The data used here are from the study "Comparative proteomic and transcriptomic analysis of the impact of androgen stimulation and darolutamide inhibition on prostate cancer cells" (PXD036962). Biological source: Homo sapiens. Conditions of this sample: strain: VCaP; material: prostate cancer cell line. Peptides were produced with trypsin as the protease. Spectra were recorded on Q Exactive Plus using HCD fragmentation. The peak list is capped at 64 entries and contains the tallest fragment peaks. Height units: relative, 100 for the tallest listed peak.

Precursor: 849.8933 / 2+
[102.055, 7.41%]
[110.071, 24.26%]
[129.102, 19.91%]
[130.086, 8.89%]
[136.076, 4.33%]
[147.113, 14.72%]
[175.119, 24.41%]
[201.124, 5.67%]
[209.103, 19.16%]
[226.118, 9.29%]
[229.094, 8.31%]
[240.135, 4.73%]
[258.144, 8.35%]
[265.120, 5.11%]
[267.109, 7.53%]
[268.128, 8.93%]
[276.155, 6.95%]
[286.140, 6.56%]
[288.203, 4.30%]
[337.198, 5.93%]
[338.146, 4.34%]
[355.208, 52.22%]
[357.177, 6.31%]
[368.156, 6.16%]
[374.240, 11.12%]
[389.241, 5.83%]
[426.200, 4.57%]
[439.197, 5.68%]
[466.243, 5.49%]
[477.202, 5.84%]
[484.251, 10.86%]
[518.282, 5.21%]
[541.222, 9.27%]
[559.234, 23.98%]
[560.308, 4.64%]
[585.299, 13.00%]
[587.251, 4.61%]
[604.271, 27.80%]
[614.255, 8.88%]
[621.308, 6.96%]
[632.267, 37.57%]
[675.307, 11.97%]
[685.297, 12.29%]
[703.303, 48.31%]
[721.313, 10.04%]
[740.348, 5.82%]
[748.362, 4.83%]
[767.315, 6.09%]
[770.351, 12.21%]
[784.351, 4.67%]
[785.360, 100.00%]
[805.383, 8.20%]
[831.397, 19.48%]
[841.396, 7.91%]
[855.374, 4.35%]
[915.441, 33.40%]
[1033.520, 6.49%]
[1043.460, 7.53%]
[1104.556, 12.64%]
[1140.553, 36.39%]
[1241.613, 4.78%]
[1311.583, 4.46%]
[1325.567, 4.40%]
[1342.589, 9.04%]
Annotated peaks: none
Assignment: no reliable match
Precursor neutral mass: 1697.772 Da